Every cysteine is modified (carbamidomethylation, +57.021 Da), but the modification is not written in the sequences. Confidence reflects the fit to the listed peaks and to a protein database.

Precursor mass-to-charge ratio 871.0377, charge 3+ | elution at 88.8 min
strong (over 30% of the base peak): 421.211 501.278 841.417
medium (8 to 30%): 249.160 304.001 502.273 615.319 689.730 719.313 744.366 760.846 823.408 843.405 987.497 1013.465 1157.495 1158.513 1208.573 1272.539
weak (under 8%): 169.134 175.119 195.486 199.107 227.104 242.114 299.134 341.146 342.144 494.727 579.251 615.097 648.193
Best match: (ac)-ASPGSGFWSFGSEDGSGDPENPGTAR
Certainty: fairly confident
Chemical formula: C111H155N31O43
Calculated monoisotopic mass: 2610.0895 Da
Cleavages seen: 7 of 25
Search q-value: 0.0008
Protein match: Glutamate decarboxylase 2 (GAD2, F1N6X2)
Location: 2-27
Species: Bos taurus
Neutral mass: 2610.091 Da
Residues whose order the peaks leave open: A1-E13, D14-S16, G17-D18, P22-A25
Interpreted peaks: 175.119 -> y1; 199.107 -> int(PE-CO); 227.104 -> int(PE); 242.114 -> int(SPG); 299.134 -> int(PGSG); 341.146 -> int(PEN); 421.211 -> y8²⁺; 501.278 -> y5; 615.319 -> y6; 744.366 -> y7; 823.408 -> y8-H2O; 841.417 -> y8; 1013.465 -> y10; 1272.539 -> y13

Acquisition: The specimen is from Bos taurus. Tissue homogenised with beads, protein extracted and digested with the PreOmics iST kit; peptides in 3% acetonitrile/0.1% formic acid analysed by label-free nanoLC-MS/MS on an M-Class UPLC coupled to a Q Exactive HF-X; MaxQuant/Andromeda search. Recorded for this sample: material: hypothalamic arcuate nucleus. The digestion used trypsin. The spectra were recorded with HCD fragmentation.